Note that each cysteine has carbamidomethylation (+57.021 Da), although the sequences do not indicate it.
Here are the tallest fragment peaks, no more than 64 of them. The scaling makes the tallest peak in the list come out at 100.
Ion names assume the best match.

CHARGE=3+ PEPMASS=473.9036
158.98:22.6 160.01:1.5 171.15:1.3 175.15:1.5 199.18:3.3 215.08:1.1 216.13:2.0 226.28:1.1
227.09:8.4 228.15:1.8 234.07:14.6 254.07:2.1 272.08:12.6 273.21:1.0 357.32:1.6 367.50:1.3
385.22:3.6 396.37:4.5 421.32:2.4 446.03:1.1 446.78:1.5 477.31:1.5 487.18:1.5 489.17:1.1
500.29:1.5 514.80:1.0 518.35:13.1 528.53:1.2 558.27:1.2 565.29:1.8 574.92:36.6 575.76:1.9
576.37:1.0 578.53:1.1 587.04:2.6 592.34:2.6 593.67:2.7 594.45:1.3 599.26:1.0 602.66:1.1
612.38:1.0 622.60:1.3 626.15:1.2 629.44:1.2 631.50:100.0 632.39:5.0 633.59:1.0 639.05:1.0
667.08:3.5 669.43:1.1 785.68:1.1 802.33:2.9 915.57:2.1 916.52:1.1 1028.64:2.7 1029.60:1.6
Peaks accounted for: b2 = 158.98, y2-H2O = 216.13, y2 = 234.07, b3-H2O = 254.07, b3 = 272.08, b4 = 385.22, y7 2+ = 396.37, y11 3+ = 421.32, y9 2+ = 518.35, y10 2+ = 574.92, y5 = 592.34, b11 2+ = 593.67, y11 2+ = 631.50, y12 2+ = 667.08
Possible identities: {"SALLDEAKDQDSK": "secure"}
Mods: none; Monoisotopic mass: 1418.6889 Da; Mass error: +0.0 ppm; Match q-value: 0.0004; Neutral mass: 1418.689 Da; Residues the ladder does not order: D5-E6, A7-K8, D9-D11, S12-K13

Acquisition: The sample was taken from Ovis aries. The sample: strain: Ile-de-France; material: granulosa cells from preovulatory follicles; fraction: gel band 4. Cleavage enzyme: trypsin. Measured on LTQ Orbitrap Velos. Fragment m/z values are accurate only to about 0.5.